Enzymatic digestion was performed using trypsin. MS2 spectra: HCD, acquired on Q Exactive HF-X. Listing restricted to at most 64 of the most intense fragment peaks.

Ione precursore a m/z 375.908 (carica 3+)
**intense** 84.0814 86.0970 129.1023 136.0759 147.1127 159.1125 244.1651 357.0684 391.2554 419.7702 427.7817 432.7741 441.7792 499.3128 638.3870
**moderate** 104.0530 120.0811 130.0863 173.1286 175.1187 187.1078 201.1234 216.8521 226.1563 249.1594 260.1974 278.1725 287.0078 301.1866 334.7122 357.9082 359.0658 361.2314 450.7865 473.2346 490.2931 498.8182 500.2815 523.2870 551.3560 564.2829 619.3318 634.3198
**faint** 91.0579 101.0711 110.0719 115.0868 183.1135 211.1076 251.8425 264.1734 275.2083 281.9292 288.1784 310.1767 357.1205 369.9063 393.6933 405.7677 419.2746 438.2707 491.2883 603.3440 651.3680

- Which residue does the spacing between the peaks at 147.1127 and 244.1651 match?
  The two peaks differ by 97.0524; this matches proline (P), residue mass 97.0528.

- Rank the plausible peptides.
  LRRELITPK
Conf.: 98%

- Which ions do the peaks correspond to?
  441.7792 b7++ | 129.1023 y1-H2O | 84.0814 immonium K-NH3 | 86.0970 immonium L/I | 391.2554 b6++ | 147.1127 y1 | 432.7741 b7-H2O++ | 244.1651 y2 | 130.0863 y1-NH3 | 334.7122 b5++ | 278.1725 b4++ | 226.1563 y2-H2O | 369.9063 parent-H2O+++

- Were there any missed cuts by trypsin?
  2 left uncut: after R2 and R3.

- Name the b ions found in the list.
  b4, b5, b6 and b7.

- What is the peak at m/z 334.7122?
  At m/z 334.7122 the ion is b5++, which denotes the first 5 residues (LRREL), charge 2+.

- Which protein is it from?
  Developmentally-regulated GTP-binding protein 1 (Drg1, P32233), residues 38 to 46.